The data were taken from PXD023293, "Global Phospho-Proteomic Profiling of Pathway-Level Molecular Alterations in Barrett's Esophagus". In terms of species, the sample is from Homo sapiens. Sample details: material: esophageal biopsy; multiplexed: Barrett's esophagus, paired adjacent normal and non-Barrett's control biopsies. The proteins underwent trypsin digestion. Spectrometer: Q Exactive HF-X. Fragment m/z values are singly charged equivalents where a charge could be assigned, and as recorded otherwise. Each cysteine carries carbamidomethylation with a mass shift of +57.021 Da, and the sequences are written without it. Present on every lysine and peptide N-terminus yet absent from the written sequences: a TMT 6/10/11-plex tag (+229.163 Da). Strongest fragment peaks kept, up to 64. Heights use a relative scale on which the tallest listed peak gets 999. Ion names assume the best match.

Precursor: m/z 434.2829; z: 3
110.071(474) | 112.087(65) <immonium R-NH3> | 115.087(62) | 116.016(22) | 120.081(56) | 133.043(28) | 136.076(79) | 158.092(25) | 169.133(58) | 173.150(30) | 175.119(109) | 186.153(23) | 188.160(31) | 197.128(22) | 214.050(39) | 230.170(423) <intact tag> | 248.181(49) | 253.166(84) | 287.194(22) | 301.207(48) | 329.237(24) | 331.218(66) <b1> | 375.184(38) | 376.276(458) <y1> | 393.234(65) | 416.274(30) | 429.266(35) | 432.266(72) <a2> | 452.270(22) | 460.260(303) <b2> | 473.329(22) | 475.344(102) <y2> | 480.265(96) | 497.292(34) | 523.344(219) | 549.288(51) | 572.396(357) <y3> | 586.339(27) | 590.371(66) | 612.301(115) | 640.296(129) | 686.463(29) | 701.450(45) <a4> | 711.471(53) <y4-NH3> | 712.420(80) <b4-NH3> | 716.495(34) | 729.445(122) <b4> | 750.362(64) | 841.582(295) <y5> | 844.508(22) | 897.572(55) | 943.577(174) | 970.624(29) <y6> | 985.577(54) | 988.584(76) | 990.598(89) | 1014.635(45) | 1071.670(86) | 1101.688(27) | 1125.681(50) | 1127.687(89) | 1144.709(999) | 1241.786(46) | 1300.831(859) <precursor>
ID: TELRPVK, 98%
Chemical formula: C53[13C]8H107N13[15N]2O15
Mass error: -0.9 ppm
From protein: Inositol 1,4,5-trisphosphate-gated calcium channel ITPR3 (ITPR3, Q14573)
Organism: Homo sapiens